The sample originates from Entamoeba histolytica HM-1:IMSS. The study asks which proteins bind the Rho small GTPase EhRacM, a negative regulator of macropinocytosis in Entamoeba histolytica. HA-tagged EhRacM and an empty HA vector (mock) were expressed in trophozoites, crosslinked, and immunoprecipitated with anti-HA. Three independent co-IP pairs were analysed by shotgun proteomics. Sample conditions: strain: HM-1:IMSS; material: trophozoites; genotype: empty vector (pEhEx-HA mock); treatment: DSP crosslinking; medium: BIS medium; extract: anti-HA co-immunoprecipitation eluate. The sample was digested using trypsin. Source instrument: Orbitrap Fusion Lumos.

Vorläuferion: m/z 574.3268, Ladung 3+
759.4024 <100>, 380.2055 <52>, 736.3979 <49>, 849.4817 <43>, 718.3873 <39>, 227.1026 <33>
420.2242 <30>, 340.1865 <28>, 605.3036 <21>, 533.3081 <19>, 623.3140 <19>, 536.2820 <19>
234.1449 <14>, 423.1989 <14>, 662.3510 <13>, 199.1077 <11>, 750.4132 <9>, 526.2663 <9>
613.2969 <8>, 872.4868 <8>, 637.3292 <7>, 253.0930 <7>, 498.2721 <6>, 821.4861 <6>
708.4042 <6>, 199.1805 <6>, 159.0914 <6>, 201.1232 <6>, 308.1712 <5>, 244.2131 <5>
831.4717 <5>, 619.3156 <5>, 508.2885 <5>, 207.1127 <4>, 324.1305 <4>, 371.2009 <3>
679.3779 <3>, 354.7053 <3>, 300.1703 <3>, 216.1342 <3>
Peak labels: {"159.0914": "imm. W", "199.1077": "internal PE-CO", "201.1232": "internal IS", "216.1342": "y2-H2O", "227.1026": "internal PE", "234.1449": "y2", "253.0930": "internal HD", "300.1703": "internal IW", "308.1712": "b3", "324.1305": "internal AHD", "340.1865": "internal IPE", "371.2009": "y6-H2O^2", "380.2055": "y6^2", "420.2242": "y3", "423.1989": "b4", "508.2885": "a5", "526.2663": "internal PEIW", "533.3081": "y4", "536.2820": "b5", "605.3036": "b6-H2O", "613.2969": "internal PEIWS", "623.3140": "b6", "662.3510": "y5", "708.4042": "a7", "718.3873": "b7-H2O", "736.3979": "b7", "759.4024": "y6", "821.4861": "a8", "831.4717": "b8-H2O", "849.4817": "b8", "872.4868": "y7"}
Matches:
1. VAHDISLLIPEIWSK (prob. 99%)
Backbone bonds with an ion: 11 of 14 | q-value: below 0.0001 | Neutral mass: 1719.959 Da